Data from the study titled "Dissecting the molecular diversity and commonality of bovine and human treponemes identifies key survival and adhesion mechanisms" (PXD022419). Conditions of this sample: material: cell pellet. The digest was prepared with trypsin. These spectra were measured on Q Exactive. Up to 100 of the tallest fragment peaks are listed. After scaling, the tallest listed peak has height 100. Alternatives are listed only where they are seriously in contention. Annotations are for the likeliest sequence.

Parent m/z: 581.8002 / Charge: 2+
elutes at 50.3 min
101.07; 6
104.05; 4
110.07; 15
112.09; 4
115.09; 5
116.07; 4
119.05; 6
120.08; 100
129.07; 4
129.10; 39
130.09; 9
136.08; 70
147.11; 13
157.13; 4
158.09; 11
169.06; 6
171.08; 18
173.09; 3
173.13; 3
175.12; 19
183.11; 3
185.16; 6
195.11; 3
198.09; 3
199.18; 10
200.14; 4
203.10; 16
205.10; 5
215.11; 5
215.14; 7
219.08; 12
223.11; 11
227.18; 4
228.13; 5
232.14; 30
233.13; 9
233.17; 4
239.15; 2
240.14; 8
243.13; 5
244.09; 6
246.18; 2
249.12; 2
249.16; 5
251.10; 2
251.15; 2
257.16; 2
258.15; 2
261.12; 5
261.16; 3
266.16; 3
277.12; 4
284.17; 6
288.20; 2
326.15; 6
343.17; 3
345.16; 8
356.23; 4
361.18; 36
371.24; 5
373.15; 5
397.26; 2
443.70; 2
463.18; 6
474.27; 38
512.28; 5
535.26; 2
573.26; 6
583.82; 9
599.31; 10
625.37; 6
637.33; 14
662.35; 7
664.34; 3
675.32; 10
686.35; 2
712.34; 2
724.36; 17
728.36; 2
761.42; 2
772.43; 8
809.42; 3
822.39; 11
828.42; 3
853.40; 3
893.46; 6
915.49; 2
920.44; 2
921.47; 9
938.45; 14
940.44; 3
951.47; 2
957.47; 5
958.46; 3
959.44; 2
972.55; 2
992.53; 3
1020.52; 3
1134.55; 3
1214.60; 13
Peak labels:
m/z 147.11: y1
m/z 284.17: y2
m/z 397.26: y3
m/z 512.28: y4
m/z 625.37: y5
m/z 772.43: y6
m/z 244.09: b3
m/z 129.10: y1-H2O
m/z 130.09: y1-NH3
m/z 266.16: y2-H2O
m/z 169.06: b2-H2O
m/z 373.15: b4-H2O
m/z 110.07: imm(H)
m/z 120.08: imm(F)
Candidate: EGGFFLDLHK
Confidence: 99%
Not ruled out: none close
PTMs: none; Chemical formula: C55H79N13O15; Calculated mass: 1161.5819 Da; Precursor mass error: +3.4 ppm; Backbone bonds with an ion: 7 of 9; Protein match: ABC transporter domain-containing protein (HMPREF9195_00119, A0AA87NUA9); Protein positions: 99-108; Neutral mass: 1161.586 Da; Residues the ladder does not order: E1-G3
Probably co-isolated: KQVQDQTEKELFESYIEGR (4+), giving y1 175.12, y2 232.14, b2 257.16, b3 356.23, y3 361.18, y4 474.27, y5 637.33, y6 724.36, b7 828.42, y7 853.40, b10 1214.60